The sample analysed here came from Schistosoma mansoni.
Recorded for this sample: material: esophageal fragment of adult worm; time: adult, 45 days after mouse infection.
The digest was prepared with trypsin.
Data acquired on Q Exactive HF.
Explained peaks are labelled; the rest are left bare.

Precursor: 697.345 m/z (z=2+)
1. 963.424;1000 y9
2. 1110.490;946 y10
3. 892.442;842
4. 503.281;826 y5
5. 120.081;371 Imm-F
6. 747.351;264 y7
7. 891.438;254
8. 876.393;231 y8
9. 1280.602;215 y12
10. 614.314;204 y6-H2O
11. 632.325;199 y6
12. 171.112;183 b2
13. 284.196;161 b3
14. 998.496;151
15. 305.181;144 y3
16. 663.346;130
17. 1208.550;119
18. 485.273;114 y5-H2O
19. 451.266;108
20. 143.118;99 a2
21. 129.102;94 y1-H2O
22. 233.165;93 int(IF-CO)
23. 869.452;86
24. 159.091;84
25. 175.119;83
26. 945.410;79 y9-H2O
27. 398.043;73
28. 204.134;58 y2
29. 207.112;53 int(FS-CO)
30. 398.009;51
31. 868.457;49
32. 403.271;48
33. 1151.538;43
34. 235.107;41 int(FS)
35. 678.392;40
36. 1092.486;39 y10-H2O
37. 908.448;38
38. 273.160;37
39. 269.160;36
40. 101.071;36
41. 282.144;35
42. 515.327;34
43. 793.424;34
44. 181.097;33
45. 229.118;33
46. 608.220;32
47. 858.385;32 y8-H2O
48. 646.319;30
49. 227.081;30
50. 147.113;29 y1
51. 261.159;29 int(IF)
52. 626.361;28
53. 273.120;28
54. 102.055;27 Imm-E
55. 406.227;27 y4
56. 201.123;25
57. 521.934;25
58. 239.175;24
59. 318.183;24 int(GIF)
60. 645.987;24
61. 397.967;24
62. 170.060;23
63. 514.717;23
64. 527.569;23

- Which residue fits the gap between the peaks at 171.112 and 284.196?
  They sit 113.084 apart, and that matches leucine or isoleucine (L/I) (residue mass 113.084).

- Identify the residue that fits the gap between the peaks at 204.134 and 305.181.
  The spacing comes out at 101.047. That corresponds to threonine (T), residue mass 101.048.

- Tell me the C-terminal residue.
  It is lysine (K).

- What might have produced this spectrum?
    IGIFSEDEPTTGK (confidence 0.99)

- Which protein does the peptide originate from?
  Calcium-transporting ATPase (A0A5K4EN06), residues 648 to 660; the same sequence is also encoded elsewhere (other genes: 2).